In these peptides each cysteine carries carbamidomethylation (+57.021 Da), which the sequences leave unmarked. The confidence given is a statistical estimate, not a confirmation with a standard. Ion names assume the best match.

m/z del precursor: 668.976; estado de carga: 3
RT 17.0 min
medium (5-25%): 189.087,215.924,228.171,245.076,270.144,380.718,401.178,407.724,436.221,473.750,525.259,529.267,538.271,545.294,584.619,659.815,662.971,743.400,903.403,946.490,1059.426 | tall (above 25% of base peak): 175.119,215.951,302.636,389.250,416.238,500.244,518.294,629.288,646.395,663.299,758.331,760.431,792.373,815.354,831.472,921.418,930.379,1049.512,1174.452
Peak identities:
- 175.119: y1+
- 389.250: y3+
- 518.294: y4+
- 646.395: y5+
- 760.431: y6+
- 380.718: y6++
- 831.472: y7+
- 416.238: y7++
- 946.490: y8+
- 473.750: y8++
- 538.271: y9++
- 401.178: b3+
- 500.244: b4+
- 629.288: b5+
- 758.331: b6+
- 815.354: b7+
- 930.379: b8+
- 1059.426: b9+
- 1174.452: b10+
- 743.400: y6-NH3+
- 407.724: y7-NH3++
- 529.267: y9-H2O++
- 662.971: parent-H2O+++
- 663.299: parent-NH3+++
- 245.076: DE internal
Interpretation: RDEVEEGDEDANKETLR - firm
Calculated monoisotopic mass: 2003.9032 Da | Backbone bonds with an ion: 13 of 16 | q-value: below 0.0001 | Protein: N acetylgalactosamine kinase (A0A068YA71) | Location: 344-360
Probably mixed in: TSVKEPMQTGMK/2 at m/z 668.83, with b2+ 189.087, y4+ 436.221, b5+ 545.294, y7+ 792.373, y8+ 921.418, y9+ 1049.512

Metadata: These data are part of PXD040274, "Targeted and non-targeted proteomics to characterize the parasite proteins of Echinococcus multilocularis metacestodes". organism=Echinococcus multilocularis. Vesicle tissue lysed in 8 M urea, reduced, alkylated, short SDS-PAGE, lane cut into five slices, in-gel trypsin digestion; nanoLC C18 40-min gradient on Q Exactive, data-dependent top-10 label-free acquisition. Sample details: material: metacestode vesicle tissue; method: nanoLC C18, Q Exactive, data-dependent label-free. The digesting enzyme was trypsin. Note that fragmentation was by HCD.